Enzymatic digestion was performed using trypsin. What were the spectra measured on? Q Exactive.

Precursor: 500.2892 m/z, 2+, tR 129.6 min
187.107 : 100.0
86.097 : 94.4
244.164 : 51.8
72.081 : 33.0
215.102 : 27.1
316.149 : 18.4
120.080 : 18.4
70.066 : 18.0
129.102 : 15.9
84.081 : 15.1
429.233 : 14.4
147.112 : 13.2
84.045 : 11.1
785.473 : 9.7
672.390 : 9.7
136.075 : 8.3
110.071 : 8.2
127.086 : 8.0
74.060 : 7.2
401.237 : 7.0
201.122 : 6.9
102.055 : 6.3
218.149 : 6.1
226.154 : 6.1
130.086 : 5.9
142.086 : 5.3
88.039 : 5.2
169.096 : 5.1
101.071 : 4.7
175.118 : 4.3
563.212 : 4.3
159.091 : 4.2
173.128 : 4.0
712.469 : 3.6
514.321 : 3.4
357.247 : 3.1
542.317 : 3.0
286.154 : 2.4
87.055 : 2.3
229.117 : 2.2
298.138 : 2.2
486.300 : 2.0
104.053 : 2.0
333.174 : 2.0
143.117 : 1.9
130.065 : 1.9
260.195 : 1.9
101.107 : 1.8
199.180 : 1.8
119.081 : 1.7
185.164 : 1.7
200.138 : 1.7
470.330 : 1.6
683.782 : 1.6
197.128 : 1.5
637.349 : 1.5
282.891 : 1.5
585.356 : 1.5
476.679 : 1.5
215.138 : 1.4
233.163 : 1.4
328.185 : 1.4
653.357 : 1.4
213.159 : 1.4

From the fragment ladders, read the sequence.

With a charge of 2+, the precursor at m/z 500.2892 amounts to 998.564 Da as a neutral molecule.

y series, C-terminal residue first, counted from water plus a proton (19.018):
y1 147.112: +128.094 = K
y2 244.164: +97.052 = P
y3 357.247: +113.083 = L/I
y4 470.330: +113.083 = L/I
y5 585.356: +115.026 = D
y6 672.390: +87.034 = S
y7 785.473: +113.083 = L/I
From: last y ion; to: whole peptide (MH+); difference: 214.10 = a gap, perhaps D + V

Starting from a proton (1.007), the b series reads from the N-terminus:
b2 215.102: +214.095 = a gap, perhaps D + V
b3 328.185: +113.083 = L/I

So far the sequence reads <214.095>LSDLLPK, with masses in place of the unread parts. Each L may be isoleucine.

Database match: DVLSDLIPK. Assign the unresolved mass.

214.095 Da is DV, whose residues add up to 214.095.
Its calculated mass is 998.565 Da, and the precursor gives 998.564.

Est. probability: 99%
Fragment assignments:
* 70.066 = imm P
* 72.081 = imm V
* 84.081 = imm K-NH3
* 86.097 = imm L/I
* 88.039 = a1+
* 101.107 = imm K
* 129.102 = y1-H2O+
* 130.086 = y1-NH3+
* 147.112 = y1+
* 173.128 = internal LS-CO
* 185.164 = internal VL-CO
* 187.107 = a2+
* 201.122 = internal LS
* 213.159 = internal VL
* 215.102 = b2+
* 226.154 = y2-H2O+
* 229.117 = internal DL
* 244.164 = y2+
* 298.138 = internal LSD-H2O
* 316.149 = internal LSD
* 328.185 = b3+
* 357.247 = y3+
* 429.233 = internal LSDL
* 470.330 = y4+
* 585.356 = y5+
* 672.390 = y6+
* 785.473 = y7+